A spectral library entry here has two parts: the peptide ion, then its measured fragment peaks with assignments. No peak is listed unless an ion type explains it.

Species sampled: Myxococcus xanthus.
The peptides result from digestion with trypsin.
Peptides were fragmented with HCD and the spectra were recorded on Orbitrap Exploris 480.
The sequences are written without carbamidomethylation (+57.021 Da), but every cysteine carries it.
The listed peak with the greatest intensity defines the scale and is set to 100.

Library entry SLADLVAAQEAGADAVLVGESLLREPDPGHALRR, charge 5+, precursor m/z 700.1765
-----
258.108[5] internal QE
300.157[3] internal LAD
329.144[4] internal AQE
387.188[4] b4
400.183[5] internal AAQE
403.741[100] y7 2+
482.261[4] b5-H2O
500.272[6] b5
509.781[5] y9 2+
599.342[8] b6
601.659[9] y16 3+
634.684[11] y17 3+
670.378[7] b7
672.378[21] y18 3+
705.401[11] y19 3+
729.081[7] y20 3+
729.409[10] y20 3+ iso1
741.416[4] b8
767.422[15] y21 3+
791.101[8] y22 3+
810.111[30] y23 3+
833.791[16] y24 3+
876.802[14] y25 3+
901.982[3] y16 2+
943.165[3] y27 3+
966.847[4] y28 3+
998.508[6] b10
-----
Reliability: 99%